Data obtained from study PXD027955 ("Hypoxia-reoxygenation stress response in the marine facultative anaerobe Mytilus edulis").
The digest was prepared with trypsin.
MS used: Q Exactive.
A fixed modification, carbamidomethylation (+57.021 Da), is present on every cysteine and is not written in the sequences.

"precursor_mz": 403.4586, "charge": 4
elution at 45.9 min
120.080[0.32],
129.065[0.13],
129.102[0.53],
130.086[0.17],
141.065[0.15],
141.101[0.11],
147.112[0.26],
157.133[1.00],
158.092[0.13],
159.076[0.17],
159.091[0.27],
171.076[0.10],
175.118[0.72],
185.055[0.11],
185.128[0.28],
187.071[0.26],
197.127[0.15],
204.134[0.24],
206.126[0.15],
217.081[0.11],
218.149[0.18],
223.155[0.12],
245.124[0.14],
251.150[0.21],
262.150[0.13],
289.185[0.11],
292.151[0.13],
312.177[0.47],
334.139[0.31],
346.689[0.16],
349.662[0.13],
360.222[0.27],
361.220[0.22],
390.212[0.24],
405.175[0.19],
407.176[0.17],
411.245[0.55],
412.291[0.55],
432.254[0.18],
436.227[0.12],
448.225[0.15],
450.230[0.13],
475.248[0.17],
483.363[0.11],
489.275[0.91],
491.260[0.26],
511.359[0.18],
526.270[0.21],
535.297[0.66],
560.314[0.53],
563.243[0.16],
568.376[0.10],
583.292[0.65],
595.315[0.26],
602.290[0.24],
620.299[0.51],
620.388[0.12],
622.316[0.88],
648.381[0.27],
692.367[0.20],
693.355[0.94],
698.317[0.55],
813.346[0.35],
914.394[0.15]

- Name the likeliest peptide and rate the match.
  KLLGVGETDDGDVHR
Match probability: 99%

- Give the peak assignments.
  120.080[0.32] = ?,
129.065[0.13] = ?,
129.102[0.53] = ?,
130.086[0.17] = ?,
141.065[0.15] = ?,
141.101[0.11] = ?,
147.112[0.26] = ?,
157.133[1.00] = ?,
158.092[0.13] = y1-NH3,
159.076[0.17] = ?,
159.091[0.27] = ?,
171.076[0.10] = ?,
175.118[0.72] = y1,
185.055[0.11] = ?,
185.128[0.28] = ?,
187.071[0.26] = ?,
197.127[0.15] = ?,
204.134[0.24] = ?,
206.126[0.15] = y3++,
217.081[0.11] = ?,
218.149[0.18] = ?,
223.155[0.12] = ?,
245.124[0.14] = ?,
251.150[0.21] = ?,
262.150[0.13] = ?,
289.185[0.11] = ?,
292.151[0.13] = y5++,
312.177[0.47] = y2,
334.139[0.31] = ?,
346.689[0.16] = ?,
349.662[0.13] = y6++,
360.222[0.27] = ?,
361.220[0.22] = ?,
390.212[0.24] = ?,
405.175[0.19] = ?,
407.176[0.17] = y7++,
411.245[0.55] = y3,
412.291[0.55] = b4,
432.254[0.18] = ?,
436.227[0.12] = ?,
448.225[0.15] = ?,
450.230[0.13] = ?,
475.248[0.17] = ?,
483.363[0.11] = a5,
489.275[0.91] = ?,
491.260[0.26] = ?,
511.359[0.18] = b5,
526.270[0.21] = y4,
535.297[0.66] = ?,
560.314[0.53] = ?,
563.243[0.16] = ?,
568.376[0.10] = b6,
583.292[0.65] = y5,
595.315[0.26] = ?,
602.290[0.24] = ?,
620.299[0.51] = ?,
620.388[0.12] = ?,
622.316[0.88] = ?,
648.381[0.27] = ?,
692.367[0.20] = ?,
693.355[0.94] = ?,
698.317[0.55] = y6,
813.346[0.35] = y7,
914.394[0.15] = y8